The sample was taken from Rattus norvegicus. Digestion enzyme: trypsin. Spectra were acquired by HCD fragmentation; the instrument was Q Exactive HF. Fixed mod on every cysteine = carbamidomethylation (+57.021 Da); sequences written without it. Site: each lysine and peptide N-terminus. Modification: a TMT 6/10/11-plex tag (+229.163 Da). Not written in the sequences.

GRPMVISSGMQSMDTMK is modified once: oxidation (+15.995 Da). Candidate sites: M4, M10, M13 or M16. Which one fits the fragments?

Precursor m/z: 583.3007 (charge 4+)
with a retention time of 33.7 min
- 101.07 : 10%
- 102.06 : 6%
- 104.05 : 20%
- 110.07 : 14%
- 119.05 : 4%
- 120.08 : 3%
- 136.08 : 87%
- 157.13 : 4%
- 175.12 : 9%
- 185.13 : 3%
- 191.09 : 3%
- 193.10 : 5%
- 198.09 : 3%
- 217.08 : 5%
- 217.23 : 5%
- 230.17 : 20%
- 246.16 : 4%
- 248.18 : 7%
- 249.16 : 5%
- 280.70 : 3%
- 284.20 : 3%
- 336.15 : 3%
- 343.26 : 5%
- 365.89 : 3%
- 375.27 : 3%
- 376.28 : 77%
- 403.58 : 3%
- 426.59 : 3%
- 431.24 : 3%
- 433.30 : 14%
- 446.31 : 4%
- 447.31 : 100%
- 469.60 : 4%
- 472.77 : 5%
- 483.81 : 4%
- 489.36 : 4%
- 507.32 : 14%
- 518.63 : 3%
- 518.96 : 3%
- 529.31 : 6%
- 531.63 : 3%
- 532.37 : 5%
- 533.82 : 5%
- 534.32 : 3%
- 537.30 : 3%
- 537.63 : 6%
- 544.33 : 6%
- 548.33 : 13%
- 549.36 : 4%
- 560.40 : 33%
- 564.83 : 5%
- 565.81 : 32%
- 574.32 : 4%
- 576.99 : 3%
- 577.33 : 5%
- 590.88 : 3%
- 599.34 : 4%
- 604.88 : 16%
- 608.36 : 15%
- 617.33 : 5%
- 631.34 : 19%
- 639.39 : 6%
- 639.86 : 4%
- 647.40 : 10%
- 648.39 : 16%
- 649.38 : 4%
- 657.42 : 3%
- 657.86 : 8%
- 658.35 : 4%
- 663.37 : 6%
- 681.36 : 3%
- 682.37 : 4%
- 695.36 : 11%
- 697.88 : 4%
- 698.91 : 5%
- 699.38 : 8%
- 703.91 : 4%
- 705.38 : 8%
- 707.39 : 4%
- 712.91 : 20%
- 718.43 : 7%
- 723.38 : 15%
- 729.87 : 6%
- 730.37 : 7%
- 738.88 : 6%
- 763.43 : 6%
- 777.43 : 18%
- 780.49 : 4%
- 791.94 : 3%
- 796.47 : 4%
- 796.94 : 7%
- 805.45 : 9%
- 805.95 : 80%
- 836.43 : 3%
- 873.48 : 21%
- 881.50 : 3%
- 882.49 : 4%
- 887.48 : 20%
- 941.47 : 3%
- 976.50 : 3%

For b8^2 at 537.30 and b9^2 at 565.81, M4 gives a match and placement on M10 gives none. Localization to M4 is in line with b9^2 at 565.81, b10^2 at 631.34 and b11^2 at 695.36; localization to M13 is not. Agreement with b9^2 at 565.81, y3 at 608.36 and b10^2 at 631.34 is found for M4 but not for M16. The location is M4: GRPM[+15.9949]VISSGMQSMDTMK.

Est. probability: 95%
Annotated peaks: y1 at 376.28, y2 at 507.32, y3 at 608.36, y6 at 941.47, b8^2 at 537.30, b9^2 at 565.81, b10^2 at 631.34, b11^2 at 695.36, b12^2 at 738.88, y4-H2O at 705.38, b12-H2O^2 at 729.87, b12-NH3^2 at 730.37, imm(Q) at 101.07, imm(M) at 104.05, intact tag at 230.17